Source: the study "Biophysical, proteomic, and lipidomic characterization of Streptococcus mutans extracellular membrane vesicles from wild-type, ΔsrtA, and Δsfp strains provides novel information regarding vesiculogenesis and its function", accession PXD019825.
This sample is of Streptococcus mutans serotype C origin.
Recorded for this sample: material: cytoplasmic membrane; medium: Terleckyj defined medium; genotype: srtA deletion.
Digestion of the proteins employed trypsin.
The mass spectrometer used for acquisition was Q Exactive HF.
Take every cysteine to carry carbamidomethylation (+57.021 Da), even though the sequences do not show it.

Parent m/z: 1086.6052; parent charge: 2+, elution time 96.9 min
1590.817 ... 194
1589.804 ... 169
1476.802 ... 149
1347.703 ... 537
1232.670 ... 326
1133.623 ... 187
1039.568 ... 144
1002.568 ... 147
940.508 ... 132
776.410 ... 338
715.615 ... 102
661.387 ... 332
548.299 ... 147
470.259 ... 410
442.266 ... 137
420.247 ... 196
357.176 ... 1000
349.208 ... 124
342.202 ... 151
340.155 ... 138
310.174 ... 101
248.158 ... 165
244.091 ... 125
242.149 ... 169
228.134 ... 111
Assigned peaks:
- 248.158: y2
- 349.208: y3
- 420.247: y4
- 548.299: y5
- 661.387: y6
- 776.410: y7
- 1002.568: y9
- 1133.623: y10
- 1232.670: y11
- 1347.703: y12
- 242.149: b2
- 357.176: b3
- 470.259: b4
- 940.508: b8
- 1039.568: b9
- 340.155: b3-NH3
- 442.266: a4
- 228.134: int(LN)
- 244.091: int(QD)
- 342.202: int(DLL)
Possible sequences:
1. IQDLLNKDVMLLDLQATTK: 0.99
Error: +4.0 ppm; Bonds covered: 13 of 18; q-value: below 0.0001; Order taken from the database: I1-Q2, L5-K7, T18-K19